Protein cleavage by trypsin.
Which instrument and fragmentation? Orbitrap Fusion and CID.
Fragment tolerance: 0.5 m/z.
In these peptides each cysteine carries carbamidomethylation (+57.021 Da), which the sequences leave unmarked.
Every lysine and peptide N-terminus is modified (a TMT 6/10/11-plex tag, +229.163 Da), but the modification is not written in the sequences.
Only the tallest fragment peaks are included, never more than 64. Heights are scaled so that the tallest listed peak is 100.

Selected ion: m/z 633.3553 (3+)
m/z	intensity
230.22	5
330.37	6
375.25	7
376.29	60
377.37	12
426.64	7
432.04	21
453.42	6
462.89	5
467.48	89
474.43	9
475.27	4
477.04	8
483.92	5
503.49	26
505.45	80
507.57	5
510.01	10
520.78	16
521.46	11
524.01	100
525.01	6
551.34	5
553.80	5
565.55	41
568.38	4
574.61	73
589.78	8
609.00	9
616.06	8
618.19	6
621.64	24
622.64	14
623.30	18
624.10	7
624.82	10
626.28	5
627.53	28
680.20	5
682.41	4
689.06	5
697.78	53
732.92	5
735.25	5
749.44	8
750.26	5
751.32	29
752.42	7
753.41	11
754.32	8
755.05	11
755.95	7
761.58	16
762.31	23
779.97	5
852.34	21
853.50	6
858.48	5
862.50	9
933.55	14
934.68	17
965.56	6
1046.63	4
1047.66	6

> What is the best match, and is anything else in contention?
#1 FFPQLALTDMEK [0.99]

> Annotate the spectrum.
  376.29 y1+
  467.48 b6++
  474.43 y6-H2O++
  505.45 y2+
  510.01 y7-H2O++
  524.01 b7++
  565.55 b8-H2O++
  574.61 b8++
  627.53 precursor-H2O+++
  697.78 b10++
  749.44 b4+
  751.32 y4+
  752.42 y4+ M+1
  761.58 y11++
  762.31 b11++
  852.34 y5+
  853.50 y5+ M+1
  862.50 b5+
  933.55 b6+
  965.56 y6+
  1046.63 b7+

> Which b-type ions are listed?
b4, b5, b6, b7, b8, b10 and b11.

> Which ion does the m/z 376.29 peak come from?
m/z 376.29 is due to y1+, that is, the last residue (K), charge 1+.